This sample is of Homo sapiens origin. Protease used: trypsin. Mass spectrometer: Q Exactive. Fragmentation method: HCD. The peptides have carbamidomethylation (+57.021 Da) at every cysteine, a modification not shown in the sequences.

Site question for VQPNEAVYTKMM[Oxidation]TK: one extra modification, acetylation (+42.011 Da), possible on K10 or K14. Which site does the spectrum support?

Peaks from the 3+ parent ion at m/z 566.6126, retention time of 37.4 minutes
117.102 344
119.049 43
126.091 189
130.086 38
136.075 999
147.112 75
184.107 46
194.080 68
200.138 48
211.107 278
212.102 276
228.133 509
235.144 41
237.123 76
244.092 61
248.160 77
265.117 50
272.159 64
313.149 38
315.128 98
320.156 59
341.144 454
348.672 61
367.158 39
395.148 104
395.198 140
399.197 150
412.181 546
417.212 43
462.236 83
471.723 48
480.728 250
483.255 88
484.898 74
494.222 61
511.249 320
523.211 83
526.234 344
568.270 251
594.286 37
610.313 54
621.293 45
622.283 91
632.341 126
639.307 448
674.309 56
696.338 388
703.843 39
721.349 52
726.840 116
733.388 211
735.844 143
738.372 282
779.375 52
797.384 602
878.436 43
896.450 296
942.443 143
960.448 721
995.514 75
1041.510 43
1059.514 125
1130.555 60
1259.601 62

y2 at 248.160, y3 at 395.198 and y4 at 526.234: consistent with K10, not with K14. The modification resides on K10; written in full, VQPNEAVYTK[Acetyl]MM[Oxidation]TK.

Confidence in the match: 85%
Fragment annotation:
147.11: y1
248.16: y2
395.20: y3
526.23: y4
696.34: y5
348.67: y5^2
797.38: y6
399.20: y6^2
960.45: y7
480.73: y7^2
1059.51: y8
1130.56: y9
1259.60: y10
735.84: y12^2
228.13: b2
568.27: b5
639.31: b6
738.37: b7
130.09: y1-NH3
462.24: y4-CH4SO
632.34: y5-CH4SO
733.39: y6-CH4SO
779.38: y6-H2O
896.45: y7-CH4SO
942.44: y7-H2O
471.72: y7-H2O^2
995.51: y8-CH4SO
1041.51: y8-H2O
726.84: y12-H2O^2
211.11: b2-NH3
621.29: b6-H2O
622.28: b6-NH3
721.35: b7-NH3
200.14: a2
184.11: internal-PN-CO
212.10: internal-PN
237.12: internal-YT-CO
244.09: internal-NE
265.12: internal-YT
272.16: internal-TK[Acetyl]
315.13: internal-NEA
341.14: internal-PNE
412.18: internal-PNEA
511.25: internal-PNEAV
674.31: internal-PNEAVY
126.09: immonium K(ac)-NH3
136.08: immonium Y